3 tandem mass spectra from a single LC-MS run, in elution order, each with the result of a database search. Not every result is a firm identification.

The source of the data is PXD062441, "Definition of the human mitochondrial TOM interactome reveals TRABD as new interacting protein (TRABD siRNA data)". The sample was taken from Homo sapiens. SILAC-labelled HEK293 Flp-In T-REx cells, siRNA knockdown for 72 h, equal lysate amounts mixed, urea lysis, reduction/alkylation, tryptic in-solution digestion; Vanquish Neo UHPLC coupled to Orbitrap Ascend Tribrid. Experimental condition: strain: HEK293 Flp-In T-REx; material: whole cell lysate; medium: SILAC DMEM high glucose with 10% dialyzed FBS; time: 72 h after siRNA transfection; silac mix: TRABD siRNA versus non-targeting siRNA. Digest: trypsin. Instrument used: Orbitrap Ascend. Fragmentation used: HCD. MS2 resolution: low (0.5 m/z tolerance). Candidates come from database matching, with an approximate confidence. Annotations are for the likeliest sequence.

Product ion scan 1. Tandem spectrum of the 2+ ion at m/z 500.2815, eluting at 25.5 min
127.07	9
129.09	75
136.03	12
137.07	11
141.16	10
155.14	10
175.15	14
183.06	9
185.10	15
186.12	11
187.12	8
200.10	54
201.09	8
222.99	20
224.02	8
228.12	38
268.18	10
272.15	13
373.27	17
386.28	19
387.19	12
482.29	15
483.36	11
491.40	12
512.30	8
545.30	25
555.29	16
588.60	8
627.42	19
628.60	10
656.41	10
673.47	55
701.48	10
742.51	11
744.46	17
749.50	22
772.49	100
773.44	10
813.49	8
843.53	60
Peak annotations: a1 = 129.09; y1 = 175.15; a2 = 200.10; b2 = 228.12; y3 = 373.27; precursor-H2O++ = 491.40; b5 = 512.30; y5 = 545.30; b6 = 627.42; b6 isotope = 628.60; y6-NH3 = 656.41; y6 = 673.47; y7 = 772.49; y7 isotope = 773.44; y8 = 843.53
Sequence: [Carbamidomethyl]-VAVQGDVVR [fairly high, 85%]
Calculated monoisotopic mass: 998.5509 Da; Residues whose order the peaks leave open: none

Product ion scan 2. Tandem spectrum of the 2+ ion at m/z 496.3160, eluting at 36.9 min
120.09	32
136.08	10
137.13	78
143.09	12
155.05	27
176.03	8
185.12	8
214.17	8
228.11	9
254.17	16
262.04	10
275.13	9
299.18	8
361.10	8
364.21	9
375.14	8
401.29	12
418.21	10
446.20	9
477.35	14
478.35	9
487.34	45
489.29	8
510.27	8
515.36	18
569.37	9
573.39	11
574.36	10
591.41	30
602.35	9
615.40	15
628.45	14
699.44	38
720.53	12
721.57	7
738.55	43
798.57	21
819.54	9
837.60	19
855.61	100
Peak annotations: imm. F = 120.09; y1-H2O = 137.13; y1 = 155.05; b2-H2O = 176.03; y2 = 254.17; b4 = 364.21; y3 = 401.29; b5 = 477.35; precursor-H2O++ = 487.34; y4 = 515.36; b6-H2O = 573.39; b6 = 591.41; y5 = 628.45; y6 = 699.44; b7-H2O = 720.53; b7 = 738.55; y7 = 798.57; b8-H2O = 819.54; b8 = 837.60; y8 = 855.61
Sequence: K[Label:13C(6)15N(2)]GVAINFVK[Label:13C(6)15N(2)] [high, 99%]
Calculated monoisotopic mass: 990.6197 Da; Residues whose order the peaks leave open: none

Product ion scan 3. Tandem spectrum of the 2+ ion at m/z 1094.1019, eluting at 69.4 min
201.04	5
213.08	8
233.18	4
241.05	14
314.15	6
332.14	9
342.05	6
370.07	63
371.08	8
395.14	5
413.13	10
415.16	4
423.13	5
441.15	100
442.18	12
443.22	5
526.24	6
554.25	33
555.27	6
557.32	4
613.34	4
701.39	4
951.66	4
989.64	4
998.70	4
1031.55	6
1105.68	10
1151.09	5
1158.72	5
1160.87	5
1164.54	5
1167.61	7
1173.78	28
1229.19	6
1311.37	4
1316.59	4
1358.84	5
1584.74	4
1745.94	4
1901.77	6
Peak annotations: y3 = 370.07; y3 isotope = 371.08; b5-NH3 = 526.24; y10 = 1158.72; y12 = 1358.84; y17 = 1745.94
Sequence: QVTITGSAASISLAQYLINAR[Label:13C(6)15N(4)] [very low, 30%]